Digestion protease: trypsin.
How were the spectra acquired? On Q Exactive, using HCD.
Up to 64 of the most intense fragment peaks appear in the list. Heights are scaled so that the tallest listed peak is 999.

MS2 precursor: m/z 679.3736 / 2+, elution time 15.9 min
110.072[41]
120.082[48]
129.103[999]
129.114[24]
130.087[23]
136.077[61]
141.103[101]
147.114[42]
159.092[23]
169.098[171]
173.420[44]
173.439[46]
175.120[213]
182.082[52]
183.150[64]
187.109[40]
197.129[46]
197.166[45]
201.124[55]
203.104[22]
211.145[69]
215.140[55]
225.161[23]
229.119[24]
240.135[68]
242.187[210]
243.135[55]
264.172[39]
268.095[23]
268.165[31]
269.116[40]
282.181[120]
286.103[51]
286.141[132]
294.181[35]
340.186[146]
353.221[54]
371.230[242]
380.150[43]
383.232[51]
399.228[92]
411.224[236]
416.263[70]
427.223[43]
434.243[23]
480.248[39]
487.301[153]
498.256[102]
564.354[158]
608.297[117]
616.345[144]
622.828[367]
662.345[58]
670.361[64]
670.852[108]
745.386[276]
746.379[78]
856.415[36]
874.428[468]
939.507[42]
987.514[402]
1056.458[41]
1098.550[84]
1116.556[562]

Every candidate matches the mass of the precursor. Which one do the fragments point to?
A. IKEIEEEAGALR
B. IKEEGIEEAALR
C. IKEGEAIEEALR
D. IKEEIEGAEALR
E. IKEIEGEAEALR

Candidate A.

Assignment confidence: 0.99
Peak labels: 129.114 = imm. R, 175.120 = y1, 215.140 = int(EI-CO), 225.161 = b2-NH3, 242.187 = b2, 243.135 = int(EI), 353.221 = b3-H2O, 371.230 = b3, 416.263 = y4, 427.223 = b7-H2O++, 487.301 = y5, 616.345 = y6, 622.828 = y11++, 670.361 = parent-H2O++, 745.386 = y7, 856.415 = y8-H2O, 874.428 = y8, 987.514 = y9, 1098.550 = y10-H2O, 1116.556 = y10